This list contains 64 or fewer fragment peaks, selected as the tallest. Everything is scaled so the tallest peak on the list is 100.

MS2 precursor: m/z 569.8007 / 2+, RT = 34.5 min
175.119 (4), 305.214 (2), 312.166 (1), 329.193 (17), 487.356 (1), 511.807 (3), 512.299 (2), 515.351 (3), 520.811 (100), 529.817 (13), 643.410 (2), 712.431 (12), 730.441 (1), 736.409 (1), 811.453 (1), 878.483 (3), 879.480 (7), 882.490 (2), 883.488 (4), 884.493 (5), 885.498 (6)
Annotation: 175.119 -> y1; 329.193 -> y3; 515.351 -> b2; 643.410 -> b3; 312.166 -> y3-17; 712.431 -> b4-98; 487.356 -> a2; 520.811 -> precursor-98^2; 305.214 -> cleaved tag
Possible sequences:
#1 (+304.21)-PIQS(+79.97)PGR 95%
Modifications: a TMTpro tag on the N-terminus and phosphorylation on S4
Molecular formula: C40[13C]7H81N12[15N]2O16P
Calculated monoisotopic mass: 1137.5868 Da
Precursor mass error: +0.0 ppm
Explained intensity: 75%
Backbone bonds with an ion: 4 of 6
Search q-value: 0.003
Organism: Homo sapiens
Precursor neutral mass: 1137.587 Da
Residues whose order the peaks leave open: P1-I2, P5-G6

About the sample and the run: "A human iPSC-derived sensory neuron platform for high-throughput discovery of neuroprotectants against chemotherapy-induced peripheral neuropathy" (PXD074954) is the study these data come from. Species sampled: Homo sapiens. Recorded for this sample: run type: fraction series; extract: Fe-NTA phosphopeptide enrichment; fraction: 14. Digestion protease: trypsin. Instrument = Orbitrap Ascend; fragmentation = HCD.